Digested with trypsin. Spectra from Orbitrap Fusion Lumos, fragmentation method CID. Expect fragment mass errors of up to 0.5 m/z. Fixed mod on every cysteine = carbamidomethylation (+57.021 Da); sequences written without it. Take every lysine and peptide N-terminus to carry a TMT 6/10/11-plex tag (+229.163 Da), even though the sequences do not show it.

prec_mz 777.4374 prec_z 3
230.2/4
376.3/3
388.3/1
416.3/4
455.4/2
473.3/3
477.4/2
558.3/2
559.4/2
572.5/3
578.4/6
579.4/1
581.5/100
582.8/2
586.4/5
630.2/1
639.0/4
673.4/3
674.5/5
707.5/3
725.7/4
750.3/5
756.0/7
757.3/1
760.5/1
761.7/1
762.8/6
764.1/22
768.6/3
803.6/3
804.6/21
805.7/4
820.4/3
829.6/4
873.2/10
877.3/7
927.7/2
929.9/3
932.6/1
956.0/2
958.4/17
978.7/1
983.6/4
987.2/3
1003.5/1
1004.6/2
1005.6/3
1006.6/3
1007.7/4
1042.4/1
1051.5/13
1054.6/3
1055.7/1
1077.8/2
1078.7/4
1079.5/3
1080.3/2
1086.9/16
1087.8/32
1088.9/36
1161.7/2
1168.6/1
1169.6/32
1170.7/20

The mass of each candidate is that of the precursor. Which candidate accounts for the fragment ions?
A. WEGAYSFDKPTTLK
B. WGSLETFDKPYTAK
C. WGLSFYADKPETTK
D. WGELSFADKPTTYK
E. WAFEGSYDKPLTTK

C, that is, WGLSFYADKPETTK. The b and y ions that match come to 6 for A, 8 for B, 25 for C, 5 for D and 9 for E.

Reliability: 0.99
Labelled peaks:
- 376.3: y1 +K
- 477.4: y2 +T
- 578.4: y3 +T
- 707.5: y4 +E
- 804.6: y5 +P
- 1161.7: y6 +K
- 581.5: y6^2
- 639.0: y7^2 +D
- 674.5: y8^2 +A
- 756.0: y9^2 +Y
- 829.6: y10^2 +F
- 873.2: y11^2 +S
- 958.4: y13^2 +GL
- 416.3: b1 +W
- 473.3: b2 +G
- 586.4: b3 +L
- 673.4: b4 +S
- 983.6: b6 +FY
- 1054.6: b7 +A
- 1169.6: b8 +D
- 764.1: b9^2 +K
- 455.4: b2-H2O
- 579.4: y3 13C
- 805.7: y5 13C
- 1055.7: b7 13C
- 1170.7: b8 13C